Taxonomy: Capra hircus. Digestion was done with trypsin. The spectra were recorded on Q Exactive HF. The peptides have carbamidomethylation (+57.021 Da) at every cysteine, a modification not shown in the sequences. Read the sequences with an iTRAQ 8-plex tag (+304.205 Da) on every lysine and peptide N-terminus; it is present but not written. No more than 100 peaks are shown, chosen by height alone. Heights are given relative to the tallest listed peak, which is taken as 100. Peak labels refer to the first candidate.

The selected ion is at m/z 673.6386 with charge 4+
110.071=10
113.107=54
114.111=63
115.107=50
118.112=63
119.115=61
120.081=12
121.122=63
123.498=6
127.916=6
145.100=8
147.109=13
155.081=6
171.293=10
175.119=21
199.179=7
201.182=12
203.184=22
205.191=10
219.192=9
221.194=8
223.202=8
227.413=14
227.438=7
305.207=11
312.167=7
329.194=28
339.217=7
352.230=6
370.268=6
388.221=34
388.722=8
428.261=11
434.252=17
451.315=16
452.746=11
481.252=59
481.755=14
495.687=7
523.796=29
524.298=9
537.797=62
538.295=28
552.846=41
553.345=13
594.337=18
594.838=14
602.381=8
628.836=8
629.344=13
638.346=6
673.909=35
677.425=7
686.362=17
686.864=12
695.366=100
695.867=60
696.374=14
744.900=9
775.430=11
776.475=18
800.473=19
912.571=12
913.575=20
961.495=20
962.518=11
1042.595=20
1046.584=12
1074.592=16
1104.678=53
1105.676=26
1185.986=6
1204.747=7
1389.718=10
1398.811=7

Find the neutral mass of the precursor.
Taking the proton mass 1.00728 off the m/z and then multiplying by 4 gives 2690.525 Da.

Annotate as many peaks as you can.
b10++ = 695.366 | tag reporter = 118.112 | tag reporter = 114.111 | tag reporter = 121.122 | b7++ = 537.797 | tag reporter = 119.115 | b10++ iso1 = 695.867 | b6++ = 481.252 | tag reporter = 113.107 | y7 = 1104.678 | tag reporter = 115.107 | y7++ = 552.846 | b4++ = 388.221 | y3 = 329.194 | b7++ iso1 = 538.295 | y7 iso1 = 1105.676 | y1 = 175.119 | b6 = 961.495 | y12-H2O++ = 800.473 | b8++ = 594.337 | b10-H2O++ = 686.362 | b7 = 1074.592 | b10++ iso2 = 696.374 | b8++ iso1 = 594.838 | b6++ iso1 = 481.755 | y7++ iso1 = 553.345 | b9-NH3++ = 629.344 | a7 = 1046.584 | b10-H2O++ iso1 = 686.864 | b5++ = 452.746 | b4 = 775.430 | y4 = 428.261 | b10 = 1389.718 | b11++ = 744.900 | b9-H2O++ = 628.836 | y8++ = 602.381 | b4++ iso1 = 388.722 | y3-NH3 = 312.167 | internal PFK = 677.425 | internal PG = 155.081

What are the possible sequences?
RAQDEGLLSDVVPFKVPGR
Probability correct: 0.99

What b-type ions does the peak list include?
b4, b5, b6, b7, b8, b10 and b11.

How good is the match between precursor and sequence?
The error is -2.8 ppm relative to the theoretical m/z of 673.6405.

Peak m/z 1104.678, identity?
m/z 1104.678 corresponds to y7, i.e. the last 7 residues (PFKVPGR), charge 1+.

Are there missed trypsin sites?
The peptide has 2, after R1 and K15.